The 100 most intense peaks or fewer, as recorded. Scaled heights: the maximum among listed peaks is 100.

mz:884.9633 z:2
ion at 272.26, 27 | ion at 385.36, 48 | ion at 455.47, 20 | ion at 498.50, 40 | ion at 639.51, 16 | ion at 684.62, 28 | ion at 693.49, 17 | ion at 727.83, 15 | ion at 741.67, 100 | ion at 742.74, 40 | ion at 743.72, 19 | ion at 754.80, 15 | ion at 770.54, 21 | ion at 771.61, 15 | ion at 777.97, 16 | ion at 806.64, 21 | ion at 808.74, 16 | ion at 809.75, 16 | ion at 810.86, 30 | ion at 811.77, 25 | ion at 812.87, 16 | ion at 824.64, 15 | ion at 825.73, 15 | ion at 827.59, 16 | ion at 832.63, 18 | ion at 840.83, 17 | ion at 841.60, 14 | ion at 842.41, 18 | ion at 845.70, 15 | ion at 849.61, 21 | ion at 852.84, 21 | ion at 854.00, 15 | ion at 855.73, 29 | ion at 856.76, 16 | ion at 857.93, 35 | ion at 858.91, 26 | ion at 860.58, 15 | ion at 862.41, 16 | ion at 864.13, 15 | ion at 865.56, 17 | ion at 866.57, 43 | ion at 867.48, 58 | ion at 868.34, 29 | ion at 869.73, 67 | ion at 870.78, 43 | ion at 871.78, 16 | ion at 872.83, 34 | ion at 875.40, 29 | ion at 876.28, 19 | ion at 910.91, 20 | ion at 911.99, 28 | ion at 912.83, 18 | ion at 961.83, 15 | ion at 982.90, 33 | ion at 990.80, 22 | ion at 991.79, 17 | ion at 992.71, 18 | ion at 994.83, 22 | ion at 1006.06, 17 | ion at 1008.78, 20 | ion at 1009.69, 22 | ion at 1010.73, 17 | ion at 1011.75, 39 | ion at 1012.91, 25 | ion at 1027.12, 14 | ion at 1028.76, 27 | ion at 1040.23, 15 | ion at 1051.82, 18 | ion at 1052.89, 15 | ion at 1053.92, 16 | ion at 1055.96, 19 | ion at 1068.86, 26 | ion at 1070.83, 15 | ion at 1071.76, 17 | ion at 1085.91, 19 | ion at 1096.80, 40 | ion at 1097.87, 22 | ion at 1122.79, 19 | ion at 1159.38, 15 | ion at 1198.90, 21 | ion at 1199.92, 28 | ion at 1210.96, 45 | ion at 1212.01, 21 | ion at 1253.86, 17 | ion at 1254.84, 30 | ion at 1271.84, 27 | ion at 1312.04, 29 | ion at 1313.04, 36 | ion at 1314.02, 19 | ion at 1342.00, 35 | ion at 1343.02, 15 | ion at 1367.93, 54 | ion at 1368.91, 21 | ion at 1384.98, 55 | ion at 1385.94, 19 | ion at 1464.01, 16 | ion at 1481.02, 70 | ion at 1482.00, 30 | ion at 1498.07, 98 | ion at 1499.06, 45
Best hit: LNAEMNNLQGWLLPR (99%)
Mods: none
Chemical formula: C78H125N23O22S
Intensity explained: 36%
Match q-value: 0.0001
Precursor neutral mass: 1767.912 Da
Stretches of unproven order: L1-E4, P14-R15
Marked peaks: y6 = 741.67, b13 = 1498.07, y7 = 869.73, b12 = 1384.98, y3 = 385.36, y10 = 1210.96, b13 M+1 = 1499.06, y7 M+1 = 870.78, y4 = 498.50, y9 = 1096.80, y6 M+1 = 742.74, y11 = 1342.00, y8 = 982.90, y5 = 684.62, b11 = 1271.84, b9 = 1028.76, y2 = 272.26, y9 M+1 = 1097.87, y10 M+1 = 1212.01, b7-NH3 = 770.54, b10 = 1085.91, b12 M+1 = 1385.94, b11-H2O = 1253.86, y11 M+1 = 1343.02

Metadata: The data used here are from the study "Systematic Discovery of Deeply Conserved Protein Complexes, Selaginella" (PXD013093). Organism(s): Selaginella moellendorffii. Experimental condition: run type: fraction series; material: green tissue; extract: native protein extract, size exclusion chromatography; fraction: SEC fraction 26. The digest was prepared with trypsin. Measured on Orbitrap Fusion Lumos. Fragment tolerance: 0.5 m/z.